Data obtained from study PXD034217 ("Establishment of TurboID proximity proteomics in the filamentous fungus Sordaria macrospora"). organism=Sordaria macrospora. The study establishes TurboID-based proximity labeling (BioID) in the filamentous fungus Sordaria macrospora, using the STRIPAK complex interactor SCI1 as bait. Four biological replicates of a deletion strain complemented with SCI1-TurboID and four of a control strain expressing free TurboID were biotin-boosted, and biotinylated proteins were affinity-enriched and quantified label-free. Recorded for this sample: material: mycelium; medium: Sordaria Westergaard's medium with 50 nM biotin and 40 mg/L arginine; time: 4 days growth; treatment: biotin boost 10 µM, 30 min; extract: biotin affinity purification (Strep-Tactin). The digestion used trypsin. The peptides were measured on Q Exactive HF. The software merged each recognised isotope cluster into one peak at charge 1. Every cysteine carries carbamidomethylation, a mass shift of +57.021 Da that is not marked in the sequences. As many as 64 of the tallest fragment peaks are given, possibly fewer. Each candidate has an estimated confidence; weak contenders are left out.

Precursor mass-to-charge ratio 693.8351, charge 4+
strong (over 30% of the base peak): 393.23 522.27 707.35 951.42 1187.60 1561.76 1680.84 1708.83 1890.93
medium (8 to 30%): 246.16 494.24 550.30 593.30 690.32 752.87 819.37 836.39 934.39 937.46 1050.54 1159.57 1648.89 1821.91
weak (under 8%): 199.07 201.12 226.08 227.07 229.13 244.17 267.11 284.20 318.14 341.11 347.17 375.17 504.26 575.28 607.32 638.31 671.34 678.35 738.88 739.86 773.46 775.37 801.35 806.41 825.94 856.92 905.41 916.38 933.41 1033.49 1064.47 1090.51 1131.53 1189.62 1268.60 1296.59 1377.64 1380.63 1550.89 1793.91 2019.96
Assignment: IAVEHGAQMIHPGYGFLS[+27.9949]ENAEFAR
Posterior probability: 90%
Theoretical neutral mass: 2771.3126 Da | Precursor error: -0.5 ppm | Bond coverage: 19 of 24 | Protein match: Pyruvate carboxylase (SMACR_05967, A0A8S8ZUM7) | Position in protein: 92-116 | Taxon: Sordaria macrospora | Measured neutral mass: 2771.311 Da | Stretches of unproven order: I1-V3, E4-H5, P12-G13, A24-R25
Labelled peaks: 229.13 [y2-NH3], 246.16 [y2], 267.11 [int EH], 284.20 [b3], 318.14 [int PGY], 375.17 [int PGYG], 393.23 [y3], 504.26 [y4-H2O], 522.27 [y4], 550.30 [b5], 593.30 [y5], 607.32 [b6], 671.34 [b13^2], 678.35 [b7], 690.32 [y6-NH3], 707.35 [y6], 752.87 [b14^2], 806.41 [b8], 819.37 [y7-NH3], 836.39 [y7], 933.41 [y8-H2O], 934.39 [y8-NH3], 937.46 [b9], 951.42 [y8], 1033.49 [b19^2], 1050.54 [b10], 1090.51 [b20^2], 1187.60 [b11], 1268.60 [y11], 1561.76 [b15], 1680.84 [a16], 1708.83 [b16], 1793.91 [a17], 1821.91 [b17]